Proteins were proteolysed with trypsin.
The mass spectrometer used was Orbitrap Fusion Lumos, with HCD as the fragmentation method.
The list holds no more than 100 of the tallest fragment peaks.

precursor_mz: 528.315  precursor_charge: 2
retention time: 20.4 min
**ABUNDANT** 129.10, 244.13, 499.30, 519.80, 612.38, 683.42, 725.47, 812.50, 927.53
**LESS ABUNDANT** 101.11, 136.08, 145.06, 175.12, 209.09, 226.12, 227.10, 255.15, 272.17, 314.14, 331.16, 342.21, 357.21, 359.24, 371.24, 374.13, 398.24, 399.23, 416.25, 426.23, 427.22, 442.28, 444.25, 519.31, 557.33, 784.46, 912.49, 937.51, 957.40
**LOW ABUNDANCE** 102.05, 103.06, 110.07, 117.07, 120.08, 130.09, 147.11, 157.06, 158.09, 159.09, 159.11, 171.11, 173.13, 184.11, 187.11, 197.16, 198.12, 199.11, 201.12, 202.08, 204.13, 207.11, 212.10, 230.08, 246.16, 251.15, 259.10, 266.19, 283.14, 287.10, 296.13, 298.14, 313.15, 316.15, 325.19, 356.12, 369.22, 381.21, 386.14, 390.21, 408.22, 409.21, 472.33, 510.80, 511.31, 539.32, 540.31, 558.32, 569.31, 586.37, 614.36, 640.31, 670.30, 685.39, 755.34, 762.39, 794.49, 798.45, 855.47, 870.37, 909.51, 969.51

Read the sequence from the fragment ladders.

The precursor is at m/z 528.315, its charge is 2+, and its neutral mass is 1054.615 Da.

Here is the y series, read from the C-terminus and starting from water plus a proton (19.018):
y1 175.12: +156.10 = R
y2 272.17: +97.05 = P
y3 371.24: +99.07 = V
y4 442.28: +71.04 = A
y5 499.30: +57.02 = G
y6 612.38: +113.08 = L/I
y7 725.47: +113.09 = L/I
y8 812.50: +87.03 = S
y9 927.53: +115.03 = D
Gap from the last y ion to MH+: 128.09 = K

For the b series, read from the N-terminus and start from a proton (1.007):
b2 244.13: +243.12 = possibly D + K, or R + S (order not shown)
b3 331.16: +87.03 = S
b4 444.25: +113.09 = L/I
b5 557.33: +113.08 = L/I
b6 614.36: +57.03 = G
b7 685.39: +71.03 = A
b8 784.46: +99.07 = V
Step from the final b ion to the whole peptide (MH+ - H2O): 253.15 = possibly P + R (order not shown)

The matching sequence is KDSIIGAVPR, which has a calculated mass of 1054.613 Da. Note that the steps do not separate L from I.

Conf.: 99%
Interpreted peaks: 175.12 y1, 272.17 y2, 371.24 y3, 442.28 y4, 499.30 y5, 612.38 y6, 725.47 y7, 812.50 y8, 927.53 y9, 244.13 b2, 331.16 b3, 444.25 b4, 557.33 b5, 614.36 b6, 685.39 b7, 784.46 b8, 158.09 y1-NH3, 255.15 y2-NH3, 794.49 y8-H2O, 398.24 y8-NH3++, 909.51 y9-H2O, 226.12 b2-H2O, 227.10 b2-NH3, 313.15 b3-H2O, 314.14 b3-NH3, 426.23 b4-H2O, 427.22 b4-NH3, 539.32 b5-H2O, 101.11 a1, 416.25 a4, 519.31 precursor-H2O++, 519.80 precursor-NH3++, 171.11 int(IG), 173.13 int(SI-CO), 201.12 int(SI), 298.14 int(DSI-H2O), 316.15 int(DSI), 325.19 int(GAVP)
Probable co-eluting peptide: SGGGDPNILAR, charge 2, m/z 528.78; its peaks: 145.06 b2, 202.08 b3, 246.16 y2, 259.10 b4, 359.24 y3, 374.13 b5, 472.33 y4, 586.37 y5, 683.42 y6, 798.45 y7, 855.47 y8, 912.49 y9, 969.51 y10